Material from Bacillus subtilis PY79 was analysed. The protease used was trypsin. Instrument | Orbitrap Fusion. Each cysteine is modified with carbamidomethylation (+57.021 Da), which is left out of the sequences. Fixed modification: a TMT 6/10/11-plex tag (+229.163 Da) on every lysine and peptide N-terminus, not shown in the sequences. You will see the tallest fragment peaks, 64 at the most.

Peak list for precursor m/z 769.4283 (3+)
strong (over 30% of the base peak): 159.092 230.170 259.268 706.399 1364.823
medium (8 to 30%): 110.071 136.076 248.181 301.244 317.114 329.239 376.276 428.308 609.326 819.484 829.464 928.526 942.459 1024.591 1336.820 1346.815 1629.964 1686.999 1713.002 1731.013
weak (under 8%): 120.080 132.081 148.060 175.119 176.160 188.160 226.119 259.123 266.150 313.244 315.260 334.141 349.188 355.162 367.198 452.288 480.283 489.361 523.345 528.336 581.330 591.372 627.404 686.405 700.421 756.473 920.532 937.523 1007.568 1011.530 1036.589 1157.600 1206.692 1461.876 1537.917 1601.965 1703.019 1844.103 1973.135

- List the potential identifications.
  1. VVYDITSKPPATIEWE [almost certain, 99%]

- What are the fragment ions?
  136.076 immonium Y; 148.060 y1+; 159.092 immonium W; 230.170 intact tag; 266.150 internal-PPA; 301.244 a1+; 329.239 b1+; 334.141 y2+; 367.198 internal-PPAT; 428.308 b2+; 480.283 internal-PPATI; 591.372 b3+; 609.326 internal-PPATIE; 706.399 b4+; 819.484 b5+; 920.532 b6+; 942.459 y8+; 1007.568 b7+; 1336.820 a8+; 1346.815 b8-H2O+; 1364.823 b8+; 1461.876 b9+; 1601.965 a11+; 1629.964 b11+; 1703.019 a12+; 1713.002 b12-H2O+; 1731.013 b12+; 1844.103 b13+; 1973.135 b14+

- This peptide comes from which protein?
  GMP synthase [glutamine-hydrolyzing] (guaA, P29727), residues 498 to 513.

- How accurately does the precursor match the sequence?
  With a calculated m/z of 769.4277, the error comes to +0.8 ppm.

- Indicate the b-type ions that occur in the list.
  b1, b2, b3, b4, b5, b6, b7, b8, b9, b11, b12, b13 and b14.